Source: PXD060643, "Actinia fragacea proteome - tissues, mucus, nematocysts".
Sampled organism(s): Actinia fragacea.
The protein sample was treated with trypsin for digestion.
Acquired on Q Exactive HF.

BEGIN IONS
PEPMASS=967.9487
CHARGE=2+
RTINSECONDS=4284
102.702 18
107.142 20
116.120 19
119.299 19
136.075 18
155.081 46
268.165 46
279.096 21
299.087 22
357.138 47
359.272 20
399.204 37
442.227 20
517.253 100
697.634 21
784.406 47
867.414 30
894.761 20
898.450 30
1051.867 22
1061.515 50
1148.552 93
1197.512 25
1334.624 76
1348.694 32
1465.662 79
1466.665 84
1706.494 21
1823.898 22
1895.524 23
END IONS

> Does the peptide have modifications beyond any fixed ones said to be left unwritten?
No.

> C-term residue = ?
The residue is arginine (R).

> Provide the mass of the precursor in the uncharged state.
Mass (neutral) 1933.883 Da, computed as (m/z − 1.00728) × 2.

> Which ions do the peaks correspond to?
517.253 → y4
784.406 → y7 +GPI
898.450 → y8 +N
1061.515 → y9 +Y
1148.552 → y10 +S
1334.624 → y11 +W
1465.662 → y12 +M
357.138 → b4
155.081 → PG internal
268.165 → PGI internal
399.204 → PGIM internal
136.075 → immonium Y
1466.665 → y12+i

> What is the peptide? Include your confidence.
SDPGIMWSYNGPIPNMR
Est. probability: 0.99
Not ruled out: none

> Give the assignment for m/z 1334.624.
m/z 1334.624, ion y11, the last 11 residues (WSYNGPIPNMR), charge 1+.